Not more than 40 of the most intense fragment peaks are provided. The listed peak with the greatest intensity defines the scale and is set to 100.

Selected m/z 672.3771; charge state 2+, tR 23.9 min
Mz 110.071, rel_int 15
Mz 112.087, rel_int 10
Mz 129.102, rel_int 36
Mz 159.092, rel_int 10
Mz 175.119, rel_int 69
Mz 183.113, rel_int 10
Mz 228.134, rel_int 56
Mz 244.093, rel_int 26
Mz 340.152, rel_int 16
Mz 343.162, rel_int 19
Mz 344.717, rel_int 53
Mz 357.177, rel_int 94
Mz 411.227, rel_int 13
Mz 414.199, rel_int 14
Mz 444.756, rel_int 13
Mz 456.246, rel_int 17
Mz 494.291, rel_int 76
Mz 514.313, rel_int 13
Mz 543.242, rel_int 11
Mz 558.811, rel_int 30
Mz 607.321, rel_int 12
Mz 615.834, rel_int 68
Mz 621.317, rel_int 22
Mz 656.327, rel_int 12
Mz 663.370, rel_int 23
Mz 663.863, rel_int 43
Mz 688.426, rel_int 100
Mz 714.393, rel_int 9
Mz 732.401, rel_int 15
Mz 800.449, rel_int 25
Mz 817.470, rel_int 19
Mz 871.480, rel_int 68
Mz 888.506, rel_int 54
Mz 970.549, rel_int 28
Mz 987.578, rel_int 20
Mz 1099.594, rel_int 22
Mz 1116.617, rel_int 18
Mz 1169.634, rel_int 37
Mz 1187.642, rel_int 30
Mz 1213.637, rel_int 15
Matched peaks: y1 +R (175.119), y5 (688.426), y5(2+) (344.717), y6 +E (817.470), y7 +A (888.506), y7(2+) (444.756), y8 +V (987.578), y8(2+) (494.291), y9 +E (1116.617), y9(2+) (558.811), y10(2+) +N (615.834), b2 +IN (228.134), b3 +E (357.177), b4 +V (456.246), b6 +AE (656.327), b10 (1169.634), y6-NH3 (800.449), y7-NH3 (871.480), y8-NH3 (970.549), y9-NH3 (1099.594), y10-NH3 (1213.637), y10-NH3(2+) (607.321), b3-NH3 (340.152), precursor-H2O(2+) (663.370), precursor-NH3(2+) (663.863), internal NE (244.093), internal NEV (343.162), internal NEVA (414.199), internal PFIR (514.313), immonium R-NH3 (112.087)
Proposed sequence: INEVAEPFIRR, probability 99%
Modified residues: none; Formula: C60H98N18O17; Error: +2.9 ppm; Intensity explained: 86%; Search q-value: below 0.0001; Species: Cellulophaga lytica; Neutral mass: 1342.740 Da

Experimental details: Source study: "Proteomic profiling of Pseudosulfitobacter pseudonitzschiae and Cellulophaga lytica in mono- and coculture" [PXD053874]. The study covers Cellulophaga lytica and Pseudosulfitobacter pseudonitzschiae. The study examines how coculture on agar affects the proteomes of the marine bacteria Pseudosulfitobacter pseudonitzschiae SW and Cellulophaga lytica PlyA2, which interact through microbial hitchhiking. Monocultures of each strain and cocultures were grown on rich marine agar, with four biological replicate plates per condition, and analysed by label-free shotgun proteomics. Experimental condition: material: cells from agar colonies; medium: RMAR agar (1.2% agar). Protease: trypsin. Fragmentation was carried out by HCD, with Orbitrap Exploris 480 as the instrument.